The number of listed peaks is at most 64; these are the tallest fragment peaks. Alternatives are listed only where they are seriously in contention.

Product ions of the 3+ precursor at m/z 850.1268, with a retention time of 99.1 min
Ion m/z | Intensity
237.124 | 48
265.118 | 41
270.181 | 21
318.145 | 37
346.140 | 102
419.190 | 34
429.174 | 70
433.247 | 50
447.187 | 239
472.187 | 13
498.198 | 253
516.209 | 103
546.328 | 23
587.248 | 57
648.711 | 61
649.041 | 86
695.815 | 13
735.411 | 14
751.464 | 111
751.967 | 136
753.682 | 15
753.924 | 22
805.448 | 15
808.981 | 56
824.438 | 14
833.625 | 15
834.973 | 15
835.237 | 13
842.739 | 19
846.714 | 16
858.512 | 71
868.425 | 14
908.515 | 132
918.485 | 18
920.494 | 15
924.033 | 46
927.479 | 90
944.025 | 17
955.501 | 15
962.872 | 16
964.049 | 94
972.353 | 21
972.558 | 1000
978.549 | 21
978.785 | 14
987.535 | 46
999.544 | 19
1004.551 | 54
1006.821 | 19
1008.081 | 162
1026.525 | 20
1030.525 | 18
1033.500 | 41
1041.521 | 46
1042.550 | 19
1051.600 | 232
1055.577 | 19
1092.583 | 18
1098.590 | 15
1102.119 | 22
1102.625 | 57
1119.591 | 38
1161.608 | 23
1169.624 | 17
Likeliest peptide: [Gln->pyro-Glu]-QAYTSAPMVDNELLRLSLRLFK - 0.90
Formula: C115H186N30O33S | Bond coverage: 8 of 21 | Protein: Zinc finger CCCH domain-containing protein 13 (ZC3H13, Q5T200) | Position in protein: 1617-1638 | Stretches of unproven order: Q1-Y3, N11-K22
Fragment matches: 972.558 = y16++ | 447.187 = b4 | 1051.600 = y18++ | 1008.081 = y17++ | 751.967 = y12++ M+1 | 751.464 = y12++ | 516.209 = b5-H2O | 346.140 = b3 | 964.049 = y16-NH3++ | 858.512 = y14++ | 429.174 = b4-H2O | 587.248 = b6-H2O | 1102.625 = y19++ M+1 | 808.981 = y13++ | 237.124 = int YT-CO | 924.033 = y15++ | 265.118 = int YT | 1119.591 = b20-NH3++ | 318.145 = a3 | 419.190 = a4 | 1102.119 = y19++

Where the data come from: In terms of species, the sample is from Homo sapiens. Conditions of this sample: strain: U2OS; treatment: hydroxyurea; time: 2 h; extract: His10-SUMO-2 conjugate purification (denaturing). Proteolysis was carried out with trypsin. These are HCD spectra.